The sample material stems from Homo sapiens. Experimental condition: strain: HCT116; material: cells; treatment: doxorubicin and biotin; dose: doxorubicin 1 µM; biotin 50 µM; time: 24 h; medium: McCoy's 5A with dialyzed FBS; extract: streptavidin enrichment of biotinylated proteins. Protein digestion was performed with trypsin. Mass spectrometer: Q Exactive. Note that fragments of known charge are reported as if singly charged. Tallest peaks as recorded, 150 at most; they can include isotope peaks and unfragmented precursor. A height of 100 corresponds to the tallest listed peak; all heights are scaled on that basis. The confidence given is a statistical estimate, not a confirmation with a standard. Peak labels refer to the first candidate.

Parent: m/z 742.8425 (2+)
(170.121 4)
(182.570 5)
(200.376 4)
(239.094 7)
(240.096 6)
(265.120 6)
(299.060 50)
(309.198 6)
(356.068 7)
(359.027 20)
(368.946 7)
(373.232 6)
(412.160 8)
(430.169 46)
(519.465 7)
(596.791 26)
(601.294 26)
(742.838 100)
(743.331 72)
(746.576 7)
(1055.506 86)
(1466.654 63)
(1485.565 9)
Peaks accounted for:
- 742.838: precursor^2+
- 1055.506: y10
- 430.169: b3
- 601.294: y6
- 596.791: y11^2+
- 412.160: b3-H2O
- 265.120: a2
Possible identities:
#1 EYHPDKNPNAGDK [0.90]
Chemical formula: C63H93N19O23; Theoretical neutral mass: 1483.6692 Da; Matched intensity: 52%; Bond coverage: 3 of 12; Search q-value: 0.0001; Stretches of unproven order: E1-Y2, P4-N7, P8-K13